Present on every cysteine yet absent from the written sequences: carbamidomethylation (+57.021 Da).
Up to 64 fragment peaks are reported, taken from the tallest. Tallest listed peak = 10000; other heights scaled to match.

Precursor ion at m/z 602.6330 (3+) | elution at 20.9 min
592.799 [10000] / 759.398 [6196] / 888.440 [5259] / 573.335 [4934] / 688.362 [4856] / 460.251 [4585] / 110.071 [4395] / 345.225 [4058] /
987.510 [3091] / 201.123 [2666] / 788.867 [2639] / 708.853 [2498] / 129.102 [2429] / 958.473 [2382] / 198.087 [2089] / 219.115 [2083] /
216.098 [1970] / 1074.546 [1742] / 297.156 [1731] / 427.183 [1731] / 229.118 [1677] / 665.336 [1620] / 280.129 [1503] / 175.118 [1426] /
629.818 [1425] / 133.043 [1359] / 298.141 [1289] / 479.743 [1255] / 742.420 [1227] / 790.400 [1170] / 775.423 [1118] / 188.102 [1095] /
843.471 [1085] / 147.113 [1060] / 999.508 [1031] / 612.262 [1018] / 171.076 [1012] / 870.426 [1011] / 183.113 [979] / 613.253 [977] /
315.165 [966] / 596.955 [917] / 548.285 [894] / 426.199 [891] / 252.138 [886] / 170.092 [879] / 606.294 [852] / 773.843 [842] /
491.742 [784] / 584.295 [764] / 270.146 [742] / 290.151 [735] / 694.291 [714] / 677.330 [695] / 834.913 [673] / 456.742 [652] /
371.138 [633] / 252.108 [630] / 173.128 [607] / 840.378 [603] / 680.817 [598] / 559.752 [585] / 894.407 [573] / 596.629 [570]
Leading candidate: HNN[Deamidated]QQALSHSIEEGLK (prob. 55%) or HNNQQ[Deamidated]ALSHSIEEGLK (prob. 15%) or HNNQ[Deamidated]QALSHSIEEGLK (prob. 10%) or HN[Deamidated]NQQALSHSIEEGLK (prob. 5%) or another sequence or form (prob. 15%)
These differ only in where the modification sits.
Peak annotations for the first candidate:
mz,ion
110.071,immonium H
129.102,y1-H2O+
147.113,y1+
252.108,b2+
456.742,y8++
491.742,y9-NH3++
548.285,y10-NH3++
559.752,b10++
596.629,parent-H2O+++
596.955,parent-NH3+++
680.817,b12++
694.291,b6+
773.843,b14++
775.423,y7+
834.913,y15++
894.407,b8+
999.508,y9+

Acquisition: Origin (species): Homo sapiens. Sample details: material: cell lysate affinity pull-down. Proteins were digested with trypsin. Instrument used: Q Exactive Plus. Fragmentation used: HCD.